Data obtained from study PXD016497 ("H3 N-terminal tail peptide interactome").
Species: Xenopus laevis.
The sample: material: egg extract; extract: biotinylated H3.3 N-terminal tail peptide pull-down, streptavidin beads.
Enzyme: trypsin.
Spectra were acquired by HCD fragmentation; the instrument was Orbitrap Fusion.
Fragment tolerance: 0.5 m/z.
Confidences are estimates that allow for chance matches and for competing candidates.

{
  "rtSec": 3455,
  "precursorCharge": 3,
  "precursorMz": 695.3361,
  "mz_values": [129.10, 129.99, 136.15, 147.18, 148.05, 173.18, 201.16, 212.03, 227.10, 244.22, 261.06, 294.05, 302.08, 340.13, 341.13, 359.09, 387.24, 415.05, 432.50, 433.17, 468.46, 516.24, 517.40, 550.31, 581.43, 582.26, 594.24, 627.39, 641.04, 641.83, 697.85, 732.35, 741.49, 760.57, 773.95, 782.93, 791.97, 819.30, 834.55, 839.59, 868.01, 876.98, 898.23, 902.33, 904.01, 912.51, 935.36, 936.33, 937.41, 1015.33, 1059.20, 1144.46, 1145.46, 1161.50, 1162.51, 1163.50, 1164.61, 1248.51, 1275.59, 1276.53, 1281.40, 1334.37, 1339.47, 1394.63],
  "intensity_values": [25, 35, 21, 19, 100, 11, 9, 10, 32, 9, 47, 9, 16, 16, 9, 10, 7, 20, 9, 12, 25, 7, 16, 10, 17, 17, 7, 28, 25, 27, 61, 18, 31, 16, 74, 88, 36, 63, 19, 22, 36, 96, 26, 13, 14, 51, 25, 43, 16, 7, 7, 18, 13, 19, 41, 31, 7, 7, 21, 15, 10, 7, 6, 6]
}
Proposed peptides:
1. GTAEGGHYELEHLSTIGALE (99%)
Modifications: none
Chemical formula: C90H138N24O33
Precursor error: +0.3 ppm
Explained intensity: 45%
Bond coverage: 12 of 19
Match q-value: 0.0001
From protein: Snurportin-1 (snupn.L, A0A8J0UQW7)
Residues: 341-360
Protein's organism: Xenopus laevis
Order not shown by the fragments: G1-E4, G5-Y8, I16-G17
Peaks accounted for: 148.05 is y1 +E, 261.06 is y2 +L, 359.09 is b4, 387.24 is b8++, 902.33 is b9 +E, 1015.33 is b10 +L, 1144.46 is b11 +E, 1281.40 is b12 +H, 1394.63 is b13 +L, 697.85 is b13++, 741.49 is b14++ +S, 791.97 is b15++ +T, 876.98 is b17++ +IG, 912.51 is b18++ +A, 212.03 is b3-H2O, 732.35 is b14-H2O++, 782.93 is b15-H2O++, 839.59 is b16-H2O++, 868.01 is b17-H2O++, 136.15 is immonium Y, 1145.46 is b11 M+1